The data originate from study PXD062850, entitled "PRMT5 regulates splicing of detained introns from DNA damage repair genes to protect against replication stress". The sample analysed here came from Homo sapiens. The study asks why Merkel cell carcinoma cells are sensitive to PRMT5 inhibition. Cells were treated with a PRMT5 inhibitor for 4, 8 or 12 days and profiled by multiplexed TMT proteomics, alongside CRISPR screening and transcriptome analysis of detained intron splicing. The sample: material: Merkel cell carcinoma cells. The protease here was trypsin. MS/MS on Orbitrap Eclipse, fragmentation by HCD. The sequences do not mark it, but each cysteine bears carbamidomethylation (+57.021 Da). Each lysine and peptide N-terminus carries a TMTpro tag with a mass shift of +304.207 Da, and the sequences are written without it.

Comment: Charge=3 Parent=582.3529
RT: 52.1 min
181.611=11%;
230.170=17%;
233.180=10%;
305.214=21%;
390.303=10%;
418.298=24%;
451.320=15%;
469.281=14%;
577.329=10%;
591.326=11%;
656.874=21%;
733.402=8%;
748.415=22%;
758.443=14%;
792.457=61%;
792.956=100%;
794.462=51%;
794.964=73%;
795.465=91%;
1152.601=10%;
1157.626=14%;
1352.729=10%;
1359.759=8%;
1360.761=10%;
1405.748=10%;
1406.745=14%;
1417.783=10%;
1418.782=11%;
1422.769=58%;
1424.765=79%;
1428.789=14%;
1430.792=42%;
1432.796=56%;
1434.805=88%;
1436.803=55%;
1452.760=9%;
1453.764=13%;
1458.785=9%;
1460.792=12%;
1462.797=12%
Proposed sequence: LGINSLQELK with a sodium ion in place of a proton (+21.982 Da); the site is not settled (prob. 15%); LRSINQGLDRLR (prob. 15%); anything else (prob. 70%)
The evidence is split between these peptides.
Ions assigned (top candidate):
181.611=11% [?];
230.170=17% [?];
233.180=10% [?];
305.214=21% [cleaved tag];
390.303=10% [a1];
418.298=24% [b1];
451.320=15% [y1];
469.281=14% [?];
577.329=10% [?];
591.326=11% [?];
656.874=21% [?];
733.402=8% [?];
748.415=22% [?];
758.443=14% [?];
792.457=61% [?];
792.956=100% [?];
794.462=51% [?];
794.964=73% [?];
795.465=91% [?];
1152.601=10% [?];
1157.626=14% [y7];
1352.729=10% [?];
1359.759=8% [?];
1360.761=10% [?];
1405.748=10% [?];
1406.745=14% [?];
1417.783=10% [?];
1418.782=11% [?];
1422.769=58% [?];
1424.765=79% [?];
1428.789=14% [?];
1430.792=42% [?];
1432.796=56% [?];
1434.805=88% [?];
1436.803=55% [?];
1452.760=9% [?];
1453.764=13% [?];
1458.785=9% [?];
1460.792=12% [?];
1462.797=12% [?]